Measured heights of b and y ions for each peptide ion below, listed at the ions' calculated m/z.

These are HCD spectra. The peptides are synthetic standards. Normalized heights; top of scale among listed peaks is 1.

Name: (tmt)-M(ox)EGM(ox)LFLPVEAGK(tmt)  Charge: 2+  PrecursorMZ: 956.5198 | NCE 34
376.28: 0.16 <y1>
377.21: 0.11 <b1>
433.30: 0.28 <y2>
504.33: 0.36 <y3>
506.25: 0.10 <b2>
563.27: 0.04 <b3>
633.38: 0.19 <y4>
710.31: 0.04 <b4>
823.39: 0.04 <b5>
829.50: 1.00 <y6>
942.58: 0.19 <y7>
970.46: 0.06 <b6>
1083.54: 0.07 <b7>
1089.65: 0.10 <y8>
1202.73: 0.05 <y9>

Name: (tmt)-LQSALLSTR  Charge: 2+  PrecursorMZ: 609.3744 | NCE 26
175.12: 0.66 <y1>
276.17: 0.07 <y2>
343.25: 0.85 <b1>
363.20: 0.09 <y3>
471.31: 0.42 <b2>
476.28: 0.11 <y4>
558.34: 0.13 <b3>
589.37: 0.15 <y5>
629.38: 0.39 <b4>
660.40: 0.10 <y6>
742.47: 0.69 <b5>
747.44: 0.43 <y7>
855.55: 0.74 <b6>
875.49: 1.00 <y8>
942.58: 0.35 <b7>
1043.63: 0.20 <b8>

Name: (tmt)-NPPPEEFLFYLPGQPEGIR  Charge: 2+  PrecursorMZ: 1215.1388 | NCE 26
175.12: 0.05 <y1>
344.21: 0.99 <b1>
345.22: 0.14 <y3>
441.27: 0.13 <b2>
538.32: 0.01 <b3>
571.32: 0.08 <y5>
756.40: 0.01 <y7>
764.41: 0.03 <b5>
853.45: 0.22 <y8>
893.46: 0.03 <b6>
946.48: 0.01 <y16++>
966.54: 0.05 <y9>
995.01: 0.05 <y17++>
1040.53: 0.02 <b7>
1043.54: 1.00 <y18++>
1129.60: 0.04 <y10>
1153.61: 0.02 <b8>
1276.67: 0.02 <y11>
1300.68: 0.02 <b9>
1576.82: 0.02 <b11>

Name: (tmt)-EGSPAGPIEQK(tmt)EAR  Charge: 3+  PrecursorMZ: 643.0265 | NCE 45
175.12: 0.53 <y1>
246.16: 0.59 <y2>
359.21: 0.32 <b1>
366.73: 0.02 <y4++>
375.20: 0.07 <y3>
416.23: 0.30 <b2>
430.76: 0.09 <y5++>
495.28: 0.03 <y6++>
503.27: 1.00 <b3>
600.35: 0.09 <y8++>
628.86: 0.12 <y9++>
664.38: 0.05 <y10++>
671.36: 0.37 <b5>
712.91: 0.16 <y11++>
728.38: 0.90 <b6>
732.46: 0.05 <y4>
756.42: 0.04 <y12++>
776.94: 0.02 <b11++>
784.93: 0.04 <y13++>
841.46: 0.03 <b12++>
860.52: 0.11 <y5>
876.98: 0.03 <b13++>
938.51: 0.07 <b8>
989.56: 0.12 <y6>
1067.56: 0.08 <b9>
1102.64: 0.08 <y7>
1195.62: 0.04 <b10>
1199.69: 0.12 <y8>
1256.72: 0.16 <y9>
1327.75: 0.10 <y10>
1424.81: 0.10 <y11>
1568.86: 0.02 <y13>

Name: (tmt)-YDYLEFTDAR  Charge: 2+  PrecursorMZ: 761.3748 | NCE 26
175.12: 0.09 <y1>
246.16: 1.00 <y2>
361.18: 0.01 <y3>
393.23: 0.06 <b1>
508.26: 0.23 <b2>
609.30: 0.09 <y5>
671.32: 0.06 <b3>
738.34: 0.02 <y6>
784.41: 0.08 <b4>
851.43: 0.03 <y7>
913.45: 0.19 <b5>
1014.49: 0.15 <y8>
1060.52: 0.05 <b6>
1129.52: 0.05 <y9>
1161.57: 0.03 <b7>
1276.59: 0.55 <b8>
1347.63: 0.03 <b9>

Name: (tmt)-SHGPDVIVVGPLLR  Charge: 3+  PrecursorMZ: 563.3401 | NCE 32
175.12: 0.04 <y1>
227.63: 0.01 <b2++>
249.67: 0.03 <y4++>
256.14: 0.02 <b3++>
304.67: 0.01 <b4++>
317.20: 0.01 <b1>
362.18: 0.83 <b5++>
411.72: 1.00 <b6++>
454.26: 0.27 <b2>
468.26: 0.46 <b7++>
498.34: 0.12 <y4>
511.28: 0.08 <b3>
517.80: 0.12 <b8++>
555.36: 0.42 <y5>
654.43: 0.49 <y6>
723.36: 0.09 <b5>
753.50: 0.44 <y7>
822.43: 0.10 <b6>
866.58: 0.15 <y8>
935.51: 0.06 <b7>
965.65: 0.04 <y9>
1034.58: 0.02 <b8>
1080.68: 0.01 <y10>

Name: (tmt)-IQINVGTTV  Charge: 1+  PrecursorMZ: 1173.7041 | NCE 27
343.25: 0.17 <b1>
471.31: 0.41 <b2>
584.40: 0.56 <b3>
590.31: 0.02 <y6>
698.44: 0.63 <b4>
797.51: 1.00 <b5>
831.46: 0.05 <y8>
854.53: 0.26 <b6>
955.58: 0.39 <b7>
1056.63: 0.29 <b8>

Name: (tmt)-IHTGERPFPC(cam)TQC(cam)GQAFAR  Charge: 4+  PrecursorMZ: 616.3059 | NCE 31
175.12: 0.25 <y1>
240.66: 0.08 <b2++>
246.16: 0.11 <y2>
291.18: 0.03 <b3++>
343.25: 0.08 <b1>
384.22: 0.05 <b5++>
389.89: 0.14 <b8+++>
393.22: 0.22 <y3>
405.19: 0.05 <y7++>
422.24: 0.07 <b9+++>
462.27: 0.08 <b6++>
464.26: 0.52 <y4>
475.58: 0.13 <b10+++>
480.31: 0.13 <b2>
551.95: 0.07 <b12+++>
584.33: 0.87 <b8++>
592.32: 0.27 <y5>
632.85: 0.05 <b9++>
649.34: 0.82 <y6>
712.87: 0.58 <b10++>
763.39: 0.40 <b11++>
767.42: 0.06 <b5>
809.37: 1.00 <y7>
827.42: 0.50 <b12++>
935.95: 0.07 <b14++>
937.43: 0.25 <y8>
1038.48: 0.09 <y9>

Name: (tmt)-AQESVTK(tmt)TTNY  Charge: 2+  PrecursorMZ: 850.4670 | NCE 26
301.21: 0.31 <b1>
429.27: 0.23 <b2>
498.22: 0.04 <y4>
558.31: 0.36 <b3>
601.86: 0.48 <b7++>
645.34: 0.21 <b4>
652.38: 0.47 <b8++>
702.91: 0.53 <b9++>
744.41: 0.29 <b5>
759.93: 1.00 <b10++>
845.46: 0.17 <b6>
855.48: 0.19 <y5>
956.53: 0.40 <y6>
1055.59: 0.15 <y7>
1142.63: 0.41 <y8>
1271.67: 0.20 <y9>
1399.73: 0.29 <y10>

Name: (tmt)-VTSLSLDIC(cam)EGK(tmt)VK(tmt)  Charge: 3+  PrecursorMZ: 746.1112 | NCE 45
329.24: 1.00 <b1>
376.28: 0.94 <y1>
416.80: 0.04 <y3++>
430.29: 0.55 <b2>
445.32: 0.21 <y4++>
475.34: 0.47 <y2>
509.84: 0.03 <y5++>
517.32: 0.96 <b3>
589.85: 0.10 <y6++>
630.40: 0.55 <b4>
646.39: 0.14 <y7++>
703.91: 0.02 <y8++>
717.43: 0.67 <b5>
760.45: 0.02 <y9++>
803.97: 0.03 <y10++>
830.52: 0.11 <b6>
832.60: 0.06 <y3>
881.49: 0.03 <b12++>
889.62: 0.23 <y4>
945.55: 1.00 <b7>
954.55: 0.02 <y13++>
1018.67: 0.10 <y5>
1058.63: 0.09 <b8>
1178.70: 0.18 <y6>
1218.66: 0.05 <b9>
1291.78: 0.07 <y7>
1347.70: 0.04 <b10>
1404.72: 0.03 <b11>
1406.81: 0.07 <y8>
1519.89: 0.02 <y9>
1606.92: 0.04 <y10>

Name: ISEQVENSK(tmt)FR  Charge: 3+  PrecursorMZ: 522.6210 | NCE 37
175.12: 0.16 <y1>
201.12: 0.07 <b2>
322.19: 0.01 <y2>
383.74: 0.02 <y4++>
440.76: 0.11 <y5++>
505.29: 0.16 <y6++>
554.82: 0.24 <y7++>
618.85: 0.27 <y8++>
683.37: 0.42 <y9++>
726.89: 1.00 <y10++>
880.52: 0.02 <y5>
1009.56: 0.05 <y6>
1108.63: 0.03 <y7>

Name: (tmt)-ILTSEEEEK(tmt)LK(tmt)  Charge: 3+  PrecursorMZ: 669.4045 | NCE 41
343.25: 0.96 <b1>
376.28: 1.00 <y1>
423.81: 0.17 <y3++>
456.34: 0.46 <b2>
488.33: 0.10 <y4++>
489.36: 0.33 <y2>
552.86: 0.13 <y5++>
557.39: 0.22 <b3>
617.38: 0.06 <y6++>
644.42: 0.10 <b4>
681.90: 0.05 <y7++>
725.41: 0.09 <y8++>
759.43: 0.12 <b9++>
773.46: 0.16 <b5>
775.94: 0.21 <y9++>
815.97: 0.04 <b10++>
832.48: 0.32 <y10++>
846.62: 0.08 <y3>
902.50: 0.12 <b6>
975.66: 0.06 <y4>
1031.55: 0.13 <b7>
1104.70: 0.04 <y5>
1160.59: 0.13 <b8>
1233.75: 0.04 <y6>
1449.82: 0.07 <y8>

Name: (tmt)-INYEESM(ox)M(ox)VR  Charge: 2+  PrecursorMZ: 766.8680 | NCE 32
175.12: 0.81 <y1>
274.19: 0.27 <y2>
343.25: 1.00 <b1>
421.22: 0.07 <y3>
457.30: 0.49 <b2>
568.26: 0.01 <y4>
620.36: 0.27 <b3>
655.29: 0.11 <y5>
749.40: 0.66 <b4>
784.33: 0.07 <y6>
878.45: 0.69 <b5>
913.38: 0.04 <y7>
965.48: 0.31 <b6>
1076.44: 0.04 <y8>
1112.51: 0.12 <b7>
1190.48: 0.13 <y9>
1259.55: 0.03 <b8>
1358.62: 0.03 <b9>